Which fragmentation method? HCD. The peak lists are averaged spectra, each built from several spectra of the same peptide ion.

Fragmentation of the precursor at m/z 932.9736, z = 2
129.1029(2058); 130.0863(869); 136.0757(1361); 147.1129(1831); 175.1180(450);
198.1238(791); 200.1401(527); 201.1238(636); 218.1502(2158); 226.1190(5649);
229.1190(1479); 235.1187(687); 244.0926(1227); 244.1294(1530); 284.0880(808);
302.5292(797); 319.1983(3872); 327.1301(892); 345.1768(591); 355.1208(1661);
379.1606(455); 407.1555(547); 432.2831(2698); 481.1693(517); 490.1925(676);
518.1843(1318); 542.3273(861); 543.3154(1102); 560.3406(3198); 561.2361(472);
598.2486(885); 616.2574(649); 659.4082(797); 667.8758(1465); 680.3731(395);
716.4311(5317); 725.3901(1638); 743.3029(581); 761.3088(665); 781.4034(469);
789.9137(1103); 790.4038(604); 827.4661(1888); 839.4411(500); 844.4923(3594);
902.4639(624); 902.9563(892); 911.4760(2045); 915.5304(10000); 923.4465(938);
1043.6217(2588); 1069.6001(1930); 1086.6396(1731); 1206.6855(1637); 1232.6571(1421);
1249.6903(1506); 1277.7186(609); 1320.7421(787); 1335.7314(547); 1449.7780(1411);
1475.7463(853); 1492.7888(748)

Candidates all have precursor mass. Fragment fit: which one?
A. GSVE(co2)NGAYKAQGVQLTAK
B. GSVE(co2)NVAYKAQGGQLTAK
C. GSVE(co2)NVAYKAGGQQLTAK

A = GSVE(co2)NGAYKAQGVQLTAK. Matched b and y ion counts: 14 for A, 7 for B and 7 for C.

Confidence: secure, 99%
Fragment annotation:
y1: 147.11
y2: 218.15
y3: 319.20
y4: 432.28
y5: 560.34
y6: 659.41
y7: 716.43
y8: 844.49
y9: 915.53
y10: 1043.62
y11: 1206.69
y12: 1277.72
y13²⁺: 667.88
b3: 244.13
y1-H2O: 129.10
y1-NH3: 130.09
y2-H2O: 200.14
y2-NH3: 201.12
y5-H2O: 542.33
y5-NH3: 543.32
y8-NH3: 827.47
b3-H2O: 226.12
imm Y: 136.08